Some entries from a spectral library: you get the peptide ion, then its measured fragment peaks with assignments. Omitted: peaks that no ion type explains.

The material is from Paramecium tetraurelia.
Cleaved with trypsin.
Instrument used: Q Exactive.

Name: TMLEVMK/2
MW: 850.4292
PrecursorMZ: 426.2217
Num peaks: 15
102.055 2 immonium E
147.113 18 y1
205.101 69 a2
233.096 19 b2
260.143 4 y2-H2O
278.154 23 y2
310.176 7 y5^2+
342.203 25 int(LEV)
374.175 5 int(MLE)
377.222 20 y3
473.244 5 int(MLEV)
488.256 5 y4-H2O
506.265 18 y4
619.348 100 y5
750.390 26 y6
How sure: very strong

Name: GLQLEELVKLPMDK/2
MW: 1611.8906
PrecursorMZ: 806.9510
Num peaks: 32
101.072 51 immonium Q
104.051 39 immonium M
129.103 20 y1-H2O
143.118 36 a2
147.113 12 y1
171.115 37 b2
214.156 8 int(LQ-CO)
242.149 19 int(LQ)
259.093 8 int(EE)
262.141 21 y2
299.172 63 b3
344.127 10 int(PMD)
372.177 12 int(LEE)
393.175 6 y3
485.260 4 int(LEEL)
490.234 100 y4
541.297 6 b5
585.304 10 y5-H2O
603.319 30 y5
653.309 4 b6-NH3
657.868 4 y11^2+
670.343 9 b6
713.388 8 y6-H2O
731.408 26 y6
783.425 4 b7
830.480 23 y7
943.574 19 y8
1072.599 20 y9
1123.664 18 b10
1183.635 4 y10-H2O
1201.648 34 y10
1314.721 20 y11
How sure: very strong